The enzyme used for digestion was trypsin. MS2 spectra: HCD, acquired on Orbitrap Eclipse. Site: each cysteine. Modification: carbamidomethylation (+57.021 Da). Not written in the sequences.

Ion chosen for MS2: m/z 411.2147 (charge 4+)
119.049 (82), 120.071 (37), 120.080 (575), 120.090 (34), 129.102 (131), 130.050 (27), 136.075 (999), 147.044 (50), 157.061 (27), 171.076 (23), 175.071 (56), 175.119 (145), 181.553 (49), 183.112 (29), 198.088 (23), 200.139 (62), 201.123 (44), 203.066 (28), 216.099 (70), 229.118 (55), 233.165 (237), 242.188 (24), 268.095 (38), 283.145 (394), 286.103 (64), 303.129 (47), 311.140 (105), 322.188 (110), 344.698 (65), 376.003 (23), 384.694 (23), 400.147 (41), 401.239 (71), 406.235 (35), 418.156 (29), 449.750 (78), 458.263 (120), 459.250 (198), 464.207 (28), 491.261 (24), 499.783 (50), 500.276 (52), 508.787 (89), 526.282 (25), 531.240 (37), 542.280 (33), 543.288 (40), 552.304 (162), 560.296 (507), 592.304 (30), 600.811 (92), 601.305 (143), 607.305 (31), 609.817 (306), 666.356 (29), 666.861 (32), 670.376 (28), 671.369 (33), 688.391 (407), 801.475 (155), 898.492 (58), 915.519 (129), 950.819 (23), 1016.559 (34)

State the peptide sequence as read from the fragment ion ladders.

Converting the precursor at m/z 411.2147 (4+) to neutral mass gives 1640.830 Da.

y ladder (C-terminus first), start = water + proton (19.018):
y1 175.119: +156.101 = R
y2 322.188: +147.069 = F
y3 459.250: +137.062 = H
y4 560.296: +101.046 = T
y5 688.391: +128.095 = K
y6 801.475: +113.084 = L/I
y7 915.519: +114.044 = N
y8 1016.559: +101.040 = T
MH+ exceeds the last y ion by 625.28, corresponding to a stretch of undetermined residues

Together the steps give <625.28>TNLKTHFR, with each open stretch written as its mass. Mass does not tell L from I, so L stands for either.

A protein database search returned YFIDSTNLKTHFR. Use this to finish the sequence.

The gap of 625.28 is YFIDS, calculated 625.275.
Calculated mass 1640.831 Da; observed 1640.830 Da.

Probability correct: 99%
Annotation: 136.075 = imm(Y), 120.080 = imm(F), 560.296 = y4, 688.391 = y5, 283.145 = a2, 609.817 = y10²⁺, 459.250 = y3, 552.304 = y9²⁺, 801.475 = y6, 175.119 = y1, 601.305 = y10-NH3²⁺, 915.519 = y7, 458.263 = y7²⁺, 322.188 = y2, 311.140 = b2, 600.811 = y10-H2O²⁺, 508.787 = y8²⁺, 449.750 = y7-NH3²⁺, 401.239 = y6²⁺, 216.099 = int(TN), 344.698 = y5²⁺, 898.492 = y7-NH3, 175.071 = int(DS-CO), 229.118 = int(ID), 500.276 = y8-NH3²⁺, 499.783 = y8-H2O²⁺, 303.129 = int(STN), 201.123 = int(ID-CO), 1016.559 = y8, 542.280 = y4-H2O, 671.369 = y5-NH3, 666.861 = y11²⁺ 13C, 592.304 = b10²⁺, 418.156 = int(DSTN), 666.356 = y11²⁺, 203.066 = int(DS), 670.376 = y5-H2O, 242.188 = int(LK), 198.088 = int(TN-H2O)